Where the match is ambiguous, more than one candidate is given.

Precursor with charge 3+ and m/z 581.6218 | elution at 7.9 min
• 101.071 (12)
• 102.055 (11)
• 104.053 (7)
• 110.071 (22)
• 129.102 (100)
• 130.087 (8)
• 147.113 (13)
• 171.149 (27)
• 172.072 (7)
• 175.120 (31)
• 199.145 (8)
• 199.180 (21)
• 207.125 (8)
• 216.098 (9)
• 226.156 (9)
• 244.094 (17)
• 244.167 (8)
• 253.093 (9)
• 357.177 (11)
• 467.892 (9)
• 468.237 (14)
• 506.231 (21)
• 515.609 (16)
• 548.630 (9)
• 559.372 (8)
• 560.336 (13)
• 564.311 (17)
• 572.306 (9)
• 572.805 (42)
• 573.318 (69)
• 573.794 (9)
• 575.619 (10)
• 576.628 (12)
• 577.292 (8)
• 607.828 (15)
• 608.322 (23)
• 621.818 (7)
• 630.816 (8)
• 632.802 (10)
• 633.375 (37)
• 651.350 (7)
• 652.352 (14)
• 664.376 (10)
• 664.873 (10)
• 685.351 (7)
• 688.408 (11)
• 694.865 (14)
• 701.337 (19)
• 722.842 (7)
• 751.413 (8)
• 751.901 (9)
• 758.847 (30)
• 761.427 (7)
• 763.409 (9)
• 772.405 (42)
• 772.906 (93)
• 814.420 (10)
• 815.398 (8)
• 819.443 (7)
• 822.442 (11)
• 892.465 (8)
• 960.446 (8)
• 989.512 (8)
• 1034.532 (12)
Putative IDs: {"IIDHDGDASMEQKKR": 0.99}
Elemental formula: C71H119N23O26S
Theoretical neutral mass: 1741.8417 Da
Precursor error: +1.1 ppm
Explained intensity: 22%
Backbone bonds with an ion: 8 of 14
Order taken from the database: D5-S9, Q12-K14
Annotated peaks:
immonium Q 101.071
immonium E 102.055
immonium M 104.053
immonium H 110.071
y1 175.120
a2 199.180
y12 3+ 467.892
y13 3+ 506.231
y4 559.372
precursor-H2O 3+ 575.619
y11 2+ 632.802
y5 688.408
y12 2+ 701.337
y13 2+ 758.847
y14 2+ 815.398
y6 819.443

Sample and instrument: The sample was taken from Akkermansia muciniphila ATCC BAA-835. Recorded for this sample: strain: MucT (ATCC BAA-835); material: cells; medium: basal medium; treatment: vehicle control; time: 21 h. Enzyme used for proteolysis: trypsin. Acquisition details: instrument Orbitrap Exploris 480, fragmentation HCD.